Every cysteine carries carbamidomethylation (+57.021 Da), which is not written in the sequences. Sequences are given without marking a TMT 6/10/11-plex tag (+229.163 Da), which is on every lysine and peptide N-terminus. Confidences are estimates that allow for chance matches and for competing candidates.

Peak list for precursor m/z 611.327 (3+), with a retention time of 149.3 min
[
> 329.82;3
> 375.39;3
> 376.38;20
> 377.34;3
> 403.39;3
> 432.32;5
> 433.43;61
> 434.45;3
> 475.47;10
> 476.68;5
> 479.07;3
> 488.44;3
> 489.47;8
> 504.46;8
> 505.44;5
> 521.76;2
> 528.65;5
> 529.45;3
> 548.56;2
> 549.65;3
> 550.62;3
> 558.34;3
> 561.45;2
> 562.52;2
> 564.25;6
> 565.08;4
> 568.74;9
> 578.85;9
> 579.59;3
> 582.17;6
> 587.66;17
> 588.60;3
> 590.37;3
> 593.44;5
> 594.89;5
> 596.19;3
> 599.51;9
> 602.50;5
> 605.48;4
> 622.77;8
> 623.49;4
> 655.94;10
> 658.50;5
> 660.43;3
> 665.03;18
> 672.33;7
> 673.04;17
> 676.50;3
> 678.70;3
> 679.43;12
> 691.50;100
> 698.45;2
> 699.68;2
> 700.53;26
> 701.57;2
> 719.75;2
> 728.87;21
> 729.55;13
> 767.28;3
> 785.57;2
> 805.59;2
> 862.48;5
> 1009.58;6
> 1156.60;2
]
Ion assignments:
376.38 y1 +K
433.43 y2 +G
504.46 y3 +A
550.62 y8++
561.45 b3 +FSP
862.48 b6 +DGE
1009.58 b7 +F
665.03 b10++ +FAT
700.53 b11++ +A
655.94 b10-H2O++
691.50 b11-H2O++
578.85 b8++ or y9++
728.87 b12++ or y12++
434.45 y2 13C
Candidate peptides:
1) FSPDGEFFATAGK - firm
Chemical formula: C80[13C]8H128N16[15N]2O24
Backbone bonds with an ion: 7 of 12
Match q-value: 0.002
Protein: DmX-like protein 1 (DMXL1, Q9Y485)
Protein positions: 176-188
Organism: Homo sapiens
Observed mass: 1830.959 Da
Residues the ladder does not order: F1-P3, D4-G5, F8-T10

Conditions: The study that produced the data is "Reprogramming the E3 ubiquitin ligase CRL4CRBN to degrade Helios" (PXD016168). The sample material stems from Homo sapiens. Sample details: run type: fraction series; strain: Jurkat; material: cells; health: T-cell acute lymphoblastic leukemia cell line; time: 4 hours; tmt channels: vehicle (DMSO) x3, ALV1 1 µM, ALV2 1 µM; fraction: 17. The peptides result from digestion with trypsin. Instrument: Orbitrap Fusion Lumos (fragmentation by CID). Expect fragment mass errors of up to 0.5 m/z.